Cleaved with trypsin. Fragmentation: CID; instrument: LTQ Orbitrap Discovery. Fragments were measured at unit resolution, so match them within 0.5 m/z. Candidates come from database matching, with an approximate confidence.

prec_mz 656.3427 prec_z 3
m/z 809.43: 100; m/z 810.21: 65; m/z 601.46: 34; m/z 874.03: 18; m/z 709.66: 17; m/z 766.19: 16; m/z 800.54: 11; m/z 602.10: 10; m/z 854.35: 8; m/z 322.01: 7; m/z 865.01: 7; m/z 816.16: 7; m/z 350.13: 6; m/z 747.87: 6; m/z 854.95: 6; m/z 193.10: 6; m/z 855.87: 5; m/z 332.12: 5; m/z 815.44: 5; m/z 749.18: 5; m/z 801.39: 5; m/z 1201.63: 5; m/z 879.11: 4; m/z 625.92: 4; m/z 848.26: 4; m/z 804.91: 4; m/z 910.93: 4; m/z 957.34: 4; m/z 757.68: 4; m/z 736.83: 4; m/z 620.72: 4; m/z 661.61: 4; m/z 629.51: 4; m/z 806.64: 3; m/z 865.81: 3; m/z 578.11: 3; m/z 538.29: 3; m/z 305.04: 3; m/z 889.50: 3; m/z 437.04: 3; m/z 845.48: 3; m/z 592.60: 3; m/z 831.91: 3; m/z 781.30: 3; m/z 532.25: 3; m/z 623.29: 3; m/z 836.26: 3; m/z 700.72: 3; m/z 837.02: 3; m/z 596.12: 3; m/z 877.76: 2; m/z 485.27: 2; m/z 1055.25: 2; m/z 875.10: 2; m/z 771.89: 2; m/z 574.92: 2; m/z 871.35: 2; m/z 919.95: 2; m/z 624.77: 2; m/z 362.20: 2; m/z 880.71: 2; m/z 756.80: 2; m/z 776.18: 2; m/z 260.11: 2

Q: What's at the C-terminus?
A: It is lysine (K).

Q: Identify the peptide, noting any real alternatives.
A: (cam)-YESLTDPSKLDSGKELK (0.85)

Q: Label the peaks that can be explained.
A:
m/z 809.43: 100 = y15^2+; m/z 810.21: 65 = none; m/z 601.46: 34 = y11^2+; m/z 874.03: 18 = y16^2+; m/z 709.66: 17 = y13^2+; m/z 766.19: 16 = b6 or y14^2+; m/z 800.54: 11 = y15-18^2+; m/z 602.10: 10 = none; m/z 854.35: 8 = b15^2+; m/z 322.01: 7 = none; m/z 865.01: 7 = none; m/z 816.16: 7 = none; m/z 350.13: 6 = b2; m/z 747.87: 6 = none; m/z 854.95: 6 = none; m/z 193.10: 6 = a1; m/z 855.87: 5 = none; m/z 332.12: 5 = b2-18; m/z 815.44: 5 = none; m/z 749.18: 5 = none; m/z 801.39: 5 = none; m/z 1201.63: 5 = y11; m/z 879.11: 4 = none; m/z 625.92: 4 = none; m/z 848.26: 4 = none; m/z 804.91: 4 = none; m/z 910.93: 4 = b16^2+; m/z 957.34: 4 = none; m/z 757.68: 4 = none; m/z 736.83: 4 = none; m/z 620.72: 4 = none; m/z 661.61: 4 = none; m/z 629.51: 4 = none; m/z 806.64: 3 = none; m/z 865.81: 3 = none; m/z 578.11: 3 = none; m/z 538.29: 3 = none; m/z 305.04: 3 = none; m/z 889.50: 3 = y8; m/z 437.04: 3 = b3; m/z 845.48: 3 = none; m/z 592.60: 3 = none; m/z 831.91: 3 = none; m/z 781.30: 3 = none; m/z 532.25: 3 = b4-18; m/z 623.29: 3 = none; m/z 836.26: 3 = none; m/z 700.72: 3 = none; m/z 837.02: 3 = none; m/z 596.12: 3 = none; m/z 877.76: 2 = none; m/z 485.27: 2 = none; m/z 1055.25: 2 = none; m/z 875.10: 2 = none; m/z 771.89: 2 = none; m/z 574.92: 2 = none; m/z 871.35: 2 = none; m/z 919.95: 2 = none; m/z 624.77: 2 = none; m/z 362.20: 2 = none; m/z 880.71: 2 = none; m/z 756.80: 2 = none; m/z 776.18: 2 = none; m/z 260.11: 2 = y2

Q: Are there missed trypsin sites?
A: Uncut after K9 and K14; total 2.